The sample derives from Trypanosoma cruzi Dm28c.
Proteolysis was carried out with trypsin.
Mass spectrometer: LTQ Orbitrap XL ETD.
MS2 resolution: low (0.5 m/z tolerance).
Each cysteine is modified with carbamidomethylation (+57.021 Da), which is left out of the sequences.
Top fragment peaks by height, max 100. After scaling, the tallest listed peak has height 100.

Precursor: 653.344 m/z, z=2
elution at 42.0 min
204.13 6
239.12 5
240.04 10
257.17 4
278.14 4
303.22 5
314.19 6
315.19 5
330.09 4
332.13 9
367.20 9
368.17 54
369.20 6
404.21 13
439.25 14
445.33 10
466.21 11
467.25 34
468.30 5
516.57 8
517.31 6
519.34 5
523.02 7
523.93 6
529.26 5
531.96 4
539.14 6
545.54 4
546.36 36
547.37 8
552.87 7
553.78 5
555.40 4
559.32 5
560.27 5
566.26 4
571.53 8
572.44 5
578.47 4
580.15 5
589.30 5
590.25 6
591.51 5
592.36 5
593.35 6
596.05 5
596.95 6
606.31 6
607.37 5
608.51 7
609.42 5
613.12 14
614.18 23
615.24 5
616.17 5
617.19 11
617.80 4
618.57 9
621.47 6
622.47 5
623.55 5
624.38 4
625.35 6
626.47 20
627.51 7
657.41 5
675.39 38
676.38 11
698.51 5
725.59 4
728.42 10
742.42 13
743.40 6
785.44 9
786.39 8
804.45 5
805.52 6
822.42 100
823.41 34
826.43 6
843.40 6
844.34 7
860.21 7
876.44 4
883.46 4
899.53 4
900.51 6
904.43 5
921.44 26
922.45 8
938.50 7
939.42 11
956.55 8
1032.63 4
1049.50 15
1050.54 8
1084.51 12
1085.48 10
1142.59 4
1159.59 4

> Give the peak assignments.
y2 +GK 204.13
y3 +Q 332.13
y4 +L 445.33
y5 +T 546.36
y6 +E 675.39
y7 +F 822.42
y8 +V 921.44
y9 +Q 1049.50
b2 +QQ 257.17
y3-H2O 314.19
y5-NH3 529.26
y6-H2O 657.41
y7-H2O 804.45
y8-NH3 904.43
b2-H2O 239.12
b2-NH3 240.04
b3-H2O 367.20
b3-NH3 368.17
b4-H2O 466.21
b4-NH3 467.25
b6-H2O 742.42
b7-H2O 843.40
b7-NH3 844.34
b8-H2O 956.55
b9-H2O 1084.51
b10-NH3 1142.59
b3-NH3 isotope 369.20
b4-NH3 isotope 468.30
y5 isotope 547.37
y6 isotope 676.38
y7 isotope 823.41
y8 isotope 922.45
y9 isotope 1050.54

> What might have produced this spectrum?
QQQVFETLQGK [99%]

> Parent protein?
T-complex protein 1 subunit epsilon (TCDM_04420, V5DHJ5), residues 499 to 509.

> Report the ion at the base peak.
Peak m/z 822.42 -> y7: the last 7 residues (FETLQGK), charge 1+.

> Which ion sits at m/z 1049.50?
m/z 1049.50 is y9: the last 9 residues (QVFETLQGK), charge 1+.